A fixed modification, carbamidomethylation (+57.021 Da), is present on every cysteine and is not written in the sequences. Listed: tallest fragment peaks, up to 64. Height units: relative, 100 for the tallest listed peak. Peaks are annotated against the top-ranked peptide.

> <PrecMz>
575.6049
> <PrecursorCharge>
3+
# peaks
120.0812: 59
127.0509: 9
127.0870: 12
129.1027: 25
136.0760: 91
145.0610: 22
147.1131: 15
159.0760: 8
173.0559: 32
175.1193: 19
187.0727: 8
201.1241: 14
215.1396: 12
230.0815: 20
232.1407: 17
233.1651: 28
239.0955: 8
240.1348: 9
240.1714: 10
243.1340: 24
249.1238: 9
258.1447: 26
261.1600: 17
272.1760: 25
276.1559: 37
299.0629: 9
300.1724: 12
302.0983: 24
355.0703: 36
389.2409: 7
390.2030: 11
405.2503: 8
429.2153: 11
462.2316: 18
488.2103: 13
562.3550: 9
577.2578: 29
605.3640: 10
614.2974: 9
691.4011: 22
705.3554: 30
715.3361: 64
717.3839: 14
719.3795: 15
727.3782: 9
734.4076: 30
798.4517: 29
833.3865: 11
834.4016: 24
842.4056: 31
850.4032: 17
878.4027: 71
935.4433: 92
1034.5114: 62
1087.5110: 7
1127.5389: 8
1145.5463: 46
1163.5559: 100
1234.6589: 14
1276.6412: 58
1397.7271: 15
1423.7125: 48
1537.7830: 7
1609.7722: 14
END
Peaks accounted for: y1 +R (175.1193), y2 +G (232.1407), y4 +TE (462.2316), y5 +D (577.2578), y6 +K (705.3554), y7 +E (834.4016), y8 +T (935.4433), y9 +V (1034.5114), y10 +E (1163.5559), y11 +I (1276.6412), y12 +F (1423.7125), y14 +GE (1609.7722), b2 +N[Deamidated]G (173.0559), b3 +E (302.0983), y10-H2O (1145.5463), a2 (145.0610), internal-GE-CO (159.0760), internal-GE (187.0727), internal-VT (201.1241), internal-IE-CO (215.1396), internal-FI-CO (233.1651), internal-EK-H2O (240.1348), internal-IE (243.1340), internal-EK (258.1447), internal-FI (261.1600), internal-EFI (390.2030), F immonium (120.0812)
Sequences that fit:
#1 N[Deamidated]GEFIEVTEKDTEGR - 0.90
Monoisotopic mass: 1723.7901 Da | Matched intensity: 53% | Protein: Alkyl hydroperoxide reductase C (ahpC, A0AAW6SCR3) | Protein's organism: Enterobacter cloacae | Measured neutral mass: 1723.793 Da

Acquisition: Species of origin: Enterobacter cloacae. Experimental condition: strain: ATCC 23355; material: cell lysate; extract: streptavidin enrichment of click-labelled proteins. The proteins had been digested by trypsin. Note that the instrument was Q Exactive Plus. The peak lists were processed by MaxQuant, which moves fragments of known charge to their 1+ m/z.